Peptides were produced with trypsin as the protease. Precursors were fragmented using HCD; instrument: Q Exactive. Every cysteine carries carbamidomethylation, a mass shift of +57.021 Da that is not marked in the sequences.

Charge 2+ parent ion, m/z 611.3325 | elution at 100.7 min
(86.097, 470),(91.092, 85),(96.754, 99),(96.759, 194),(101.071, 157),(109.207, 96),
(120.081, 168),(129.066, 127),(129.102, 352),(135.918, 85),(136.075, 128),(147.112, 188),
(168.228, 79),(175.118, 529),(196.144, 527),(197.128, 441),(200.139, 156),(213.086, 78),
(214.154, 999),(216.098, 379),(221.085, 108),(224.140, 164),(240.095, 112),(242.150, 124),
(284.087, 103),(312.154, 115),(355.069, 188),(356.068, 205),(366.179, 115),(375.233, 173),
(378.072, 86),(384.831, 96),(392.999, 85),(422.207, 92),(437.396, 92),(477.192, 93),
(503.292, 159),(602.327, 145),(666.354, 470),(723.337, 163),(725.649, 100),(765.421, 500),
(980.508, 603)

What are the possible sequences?
QISQVYQTVR
Estimated confidence: 0.99

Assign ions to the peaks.
y1 +R 175.118, y3 +TV 375.233, y4 +Q 503.292, y5 +Y 666.354, y6 +V 765.421, y8 +SQ 980.508, b2 +QI 242.150, b2-H2O 224.140, b3-NH3 312.154, a1 101.071, a2 214.154, prec-H2O++ 602.327, internal SQ 216.098, Imm-L/I 86.097, Imm-Y 136.075

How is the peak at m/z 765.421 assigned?
m/z 765.421 represents y6, namely the last 6 residues (VYQTVR), charge 1+.

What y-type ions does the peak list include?
y1, y3, y4, y5, y6 and y8.